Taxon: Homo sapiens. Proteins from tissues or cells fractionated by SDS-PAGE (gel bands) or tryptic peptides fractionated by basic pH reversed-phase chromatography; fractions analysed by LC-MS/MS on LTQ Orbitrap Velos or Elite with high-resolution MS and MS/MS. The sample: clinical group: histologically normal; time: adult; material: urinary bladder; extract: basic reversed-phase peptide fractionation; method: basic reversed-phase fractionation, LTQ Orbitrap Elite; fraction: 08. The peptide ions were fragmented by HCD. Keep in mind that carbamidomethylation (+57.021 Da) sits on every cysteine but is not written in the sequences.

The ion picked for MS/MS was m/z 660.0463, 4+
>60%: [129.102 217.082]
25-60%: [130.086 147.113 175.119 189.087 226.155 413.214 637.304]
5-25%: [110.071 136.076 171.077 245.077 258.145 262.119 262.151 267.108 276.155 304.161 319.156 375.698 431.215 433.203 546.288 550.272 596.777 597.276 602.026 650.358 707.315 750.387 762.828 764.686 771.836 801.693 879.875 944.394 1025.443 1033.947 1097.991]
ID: SEEPKQEEEREQGSDEISHHEK
Estimated confidence: 99%
Elemental formula: C106H165N33O46
Monoisotopic mass: 2636.1586 Da
Intensity explained: 71%
From protein: Caldesmon (CALD1, Q05682)
Position in protein: 235-256
Neutral mass: 2636.156 Da
Order taken from the database: S1-E2, Q6-D15
Identified fragments: immonium H 110.07; y1-H2O 129.10; y1-NH3 130.09; y1 147.11; a2 189.09; b2 217.08; int PK 226.16; int DE 245.08; y2-H2O 258.15; int HE 267.11; y2 276.16; y5(2+) 319.16; y6(2+) 375.70; y3 413.21; y7-H2O(2+) 431.22; y4 550.27; y5 637.30; y6 750.39; y19(3+) 764.69; b15(2+) 879.88; b16(2+) 944.39; y17-NH3(2+) 1025.44; y17(2+) 1033.95; y18(2+) 1097.99